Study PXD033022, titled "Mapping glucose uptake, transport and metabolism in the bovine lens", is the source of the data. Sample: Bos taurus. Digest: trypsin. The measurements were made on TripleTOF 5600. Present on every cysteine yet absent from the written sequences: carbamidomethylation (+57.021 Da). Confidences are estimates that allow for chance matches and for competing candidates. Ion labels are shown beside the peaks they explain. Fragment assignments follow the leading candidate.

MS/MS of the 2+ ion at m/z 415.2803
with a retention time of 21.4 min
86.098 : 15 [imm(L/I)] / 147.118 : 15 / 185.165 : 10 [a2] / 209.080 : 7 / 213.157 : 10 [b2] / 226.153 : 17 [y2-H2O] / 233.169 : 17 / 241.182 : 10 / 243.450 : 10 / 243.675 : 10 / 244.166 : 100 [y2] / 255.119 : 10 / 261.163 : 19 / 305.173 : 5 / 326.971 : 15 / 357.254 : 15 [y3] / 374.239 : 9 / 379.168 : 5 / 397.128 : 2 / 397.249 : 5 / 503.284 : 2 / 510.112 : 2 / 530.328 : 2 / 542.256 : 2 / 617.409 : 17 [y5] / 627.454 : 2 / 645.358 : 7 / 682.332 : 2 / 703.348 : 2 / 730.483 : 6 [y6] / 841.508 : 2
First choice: VLFLIPK
Certainty: high
Lower-ranked matches: none
Mods: none
Calculated mass: 828.5473 Da
Order not fixed by the main ion series: F3-L4, P6-K7